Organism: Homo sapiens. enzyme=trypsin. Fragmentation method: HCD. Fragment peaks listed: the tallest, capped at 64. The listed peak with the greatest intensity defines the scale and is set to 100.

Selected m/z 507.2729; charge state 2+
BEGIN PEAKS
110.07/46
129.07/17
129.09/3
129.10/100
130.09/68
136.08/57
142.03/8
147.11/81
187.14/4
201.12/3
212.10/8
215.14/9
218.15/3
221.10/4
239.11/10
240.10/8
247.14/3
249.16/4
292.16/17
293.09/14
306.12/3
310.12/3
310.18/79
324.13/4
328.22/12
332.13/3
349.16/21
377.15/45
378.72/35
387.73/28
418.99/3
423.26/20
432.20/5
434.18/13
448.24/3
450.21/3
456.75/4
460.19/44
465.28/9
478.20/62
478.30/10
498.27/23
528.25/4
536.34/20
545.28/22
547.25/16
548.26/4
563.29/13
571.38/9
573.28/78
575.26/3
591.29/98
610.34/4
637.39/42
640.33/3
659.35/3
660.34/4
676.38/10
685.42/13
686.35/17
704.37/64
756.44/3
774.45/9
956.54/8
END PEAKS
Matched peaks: 129.10 y1-H2O, 591.29 b5, 147.11 y1, 310.18 y2, 573.28 b5-H2O, 130.09 y1-NH3, 704.37 b6, 478.20 b4, 136.08 Imm-Y, 110.07 Imm-H, 377.15 b3, 460.19 b4-H2O, 637.39 y5, 378.72 y6-H2O^2+, 387.73 y6^2+, 498.27 parent-H2O^2+, 349.16 a3, 423.26 y3, 536.34 y4, 292.16 y2-H2O, 563.29 a5, 328.22 internal TLL, 676.38 a6, 239.11 internal HT, 774.45 y6, 215.14 internal TL, 212.10 a2, 240.10 b2, 187.14 internal TL-CO, 221.10 internal HT-H2O, 756.44 y6-H2O, 450.21 a4
Call: (pyro)-QQHTLLYK - confident, 99%
Modified residues: cyclisation to pyroglutamate on the N-terminus; Chemical formula: C47H72N12O13; Calculated monoisotopic mass: 1012.5342 Da; Error: -2.9 ppm; Bonds covered: 6 of 7; Neutral mass: 1012.531 Da; Residues the ladder does not order: Q1-Q2